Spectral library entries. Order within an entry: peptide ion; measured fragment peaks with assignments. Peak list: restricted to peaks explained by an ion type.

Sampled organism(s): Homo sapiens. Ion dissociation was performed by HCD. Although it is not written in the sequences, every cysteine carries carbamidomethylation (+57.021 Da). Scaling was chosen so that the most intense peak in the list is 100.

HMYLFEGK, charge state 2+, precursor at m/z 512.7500
110.072 100 <imm H>
120.081 25 <imm F>
129.103 54 <y1-H2O>
130.087 24 <y1-NH3>
136.076 9 <imm Y>
147.113 29 <y1>
186.124 14 <y2-H2O>
204.135 56 <y2>
241.112 14 <a2>
249.160 10 <int. YL-CO>
267.117 16 <int. MY-CO>
269.107 61 <b2>
277.119 10 <int. FE>
277.155 15 <int. YL>
295.111 17 <int. MY>
315.167 23 <y3-H2O>
333.177 17 <y3>
408.197 12 <int. MYL>
414.160 32 <b3-H2O>
432.169 29 <b3>
480.248 25 <y4>
545.256 24 <b4>
593.330 13 <y5>
692.325 13 <b5>
756.394 34 <y6>
821.368 8 <b6>
887.436 34 <y7>
Estimated probability: 99%

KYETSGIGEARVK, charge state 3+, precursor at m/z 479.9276
102.054 5 <imm E>
129.102 19 <y1-H2O>
136.075 5 <imm Y>
159.076 3 <int. GE-CO>
187.070 3 <int. GE>
237.162 3 <y4++>
265.116 4 <int. YE-CO>
293.112 5 <int. YE>
324.653 4 <b6-H2O++>
330.194 23 <y6++>
375.149 3 <int. ETSG>
386.738 5 <y7++>
458.766 4 <y9++>
473.317 25 <y4>
474.252 10 <p-NH3+++>
509.286 5 <y10++>
564.807 4 <y11-H2O++>
573.806 7 <y11++>
602.359 16 <y5>
638.312 6 <a6>
641.370 5 <y6-H2O>
642.355 4 <y6-NH3>
646.335 4 <b12++>
648.295 11 <b6-H2O>
649.279 6 <b6-NH3>
655.338 13 <y12++>
659.380 100 <y6>
666.306 47 <b6>
751.392 4 <a7>
772.466 3 <y7>
779.387 5 <b7>
829.487 8 <y8>
916.513 4 <y9>
1017.564 5 <y10>
Estimated probability: 99%

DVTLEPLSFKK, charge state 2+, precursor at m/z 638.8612
120.081 52 <imm F>
129.102 47 <y1-H2O>
147.113 20 <y1>
173.129 13 <int. VT-CO>
187.108 91 <a2>
187.144 60 <int. TL-CO>
201.123 14 <int. VT>
215.103 45 <b2>
215.139 39 <int. TL>
298.140 31 <b3-H2O>
316.150 36 <b3>
411.222 19 <b4-H2O>
531.815 13 <y9++>
573.339 13 <int. PLSFK>
719.445 100 <y6>
830.475 21 <y7-H2O>
848.488 43 <y7>
961.571 28 <y8>
1062.623 40 <y9>
Estimated probability: 99%

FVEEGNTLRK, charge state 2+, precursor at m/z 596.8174
120.080 50 <imm F>
129.102 6 <y1-H2O>
147.112 2 <y1>
201.123 2 <int. VE-CO>
219.148 90 <a2>
229.117 2 <int. VE>
241.080 3 <int. EE-H2O>
247.143 38 <b2>
259.093 2 <int. EE>
303.212 3 <y2>
376.184 12 <b3>
409.227 2 <y7++>
416.296 2 <y3>
464.743 17 <y8-H2O++>
473.748 17 <y8++>
517.344 3 <y4>
523.282 14 <y9++>
588.308 2 <p-NH3++>
631.388 5 <y5>
688.407 37 <y6>
817.447 36 <y7>
928.481 10 <y8-H2O>
929.473 12 <y8-NH3>
946.491 100 <y8>
1045.561 8 <y9>
Estimated probability: 99%

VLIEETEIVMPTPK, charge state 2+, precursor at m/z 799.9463
129.103 34 <y1-H2O>
130.087 26 <y1-NH3>
147.113 37 <y1>
185.165 73 <a2>
199.182 8 <int. LI-CO>
213.161 100 <b2>
215.140 22 <int. IE-CO>
227.176 7 <int. LI>
231.098 8 <int. ET>
243.134 27 <int. IE>
244.166 50 <y2>
326.245 20 <b3>
342.203 8 <int. EIV>
424.257 24 <y4-H2O>
442.268 49 <y4>
573.305 49 <y5>
672.373 24 <y6>
785.458 23 <y7>
814.423 9 <b7>
914.499 23 <y8>
1015.556 50 <y9>
1144.595 44 <y10>
1273.641 63 <y11>
Estimated probability: 99%